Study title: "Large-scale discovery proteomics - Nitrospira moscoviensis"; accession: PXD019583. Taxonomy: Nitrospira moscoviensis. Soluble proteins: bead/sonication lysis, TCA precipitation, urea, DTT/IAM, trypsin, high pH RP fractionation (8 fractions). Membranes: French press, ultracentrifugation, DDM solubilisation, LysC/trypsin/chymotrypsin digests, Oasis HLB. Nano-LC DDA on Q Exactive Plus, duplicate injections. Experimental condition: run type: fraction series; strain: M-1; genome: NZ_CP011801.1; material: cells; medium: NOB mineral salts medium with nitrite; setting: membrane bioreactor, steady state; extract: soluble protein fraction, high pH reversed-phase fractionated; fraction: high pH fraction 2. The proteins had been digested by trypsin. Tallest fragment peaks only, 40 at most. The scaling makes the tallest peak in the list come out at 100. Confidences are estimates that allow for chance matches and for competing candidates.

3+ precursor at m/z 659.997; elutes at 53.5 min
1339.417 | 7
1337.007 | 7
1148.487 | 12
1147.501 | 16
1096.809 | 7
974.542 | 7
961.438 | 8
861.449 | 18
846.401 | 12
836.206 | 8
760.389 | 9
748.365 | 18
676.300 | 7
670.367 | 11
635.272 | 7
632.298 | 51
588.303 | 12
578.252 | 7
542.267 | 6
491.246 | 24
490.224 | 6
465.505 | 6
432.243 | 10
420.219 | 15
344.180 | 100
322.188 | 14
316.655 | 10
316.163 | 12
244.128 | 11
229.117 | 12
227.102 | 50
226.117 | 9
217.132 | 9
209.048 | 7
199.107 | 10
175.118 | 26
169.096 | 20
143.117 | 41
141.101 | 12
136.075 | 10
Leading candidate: (pyro)-QLTDHGIIIEDKPDGTSR
P(correct): 0.99
Calculated monoisotopic mass: 1976.9803 Da | From protein: Cysteine--tRNA ligase (cysS, A0A0K2GIP6) | Protein positions: 471-488 | Species: Nitrospira moscoviensis | Neutral mass: 1976.969 Da | Order not fixed by the main ion series: Q1-H5, E10-D11, P13-D14, G15-S17
Explained peaks:
1339.417 | 7 ?
1337.007 | 7 ?
1148.487 | 12 ?
1147.501 | 16 ?
1096.809 | 7 ?
974.542 | 7 b9
961.438 | 8 ?
861.449 | 18 b8
846.401 | 12 ?
836.206 | 8 ?
760.389 | 9 y7
748.365 | 18 b7
676.300 | 7 ?
670.367 | 11 ?
635.272 | 7 b6
632.298 | 51 y6
588.303 | 12 ?
578.252 | 7 b5
542.267 | 6 ?
491.246 | 24 ?
490.224 | 6 ?
465.505 | 6 ?
432.243 | 10 ?
420.219 | 15 y4
344.180 | 100 ?
322.188 | 14 ?
316.655 | 10 y6++
316.163 | 12 ?
244.128 | 11 ?
229.117 | 12 ?
227.102 | 50 ?
226.117 | 9 ?
217.132 | 9 ?
209.048 | 7 ?
199.107 | 10 ?
175.118 | 26 y1
169.096 | 20 ?
143.117 | 41 ?
141.101 | 12 ?
136.075 | 10 ?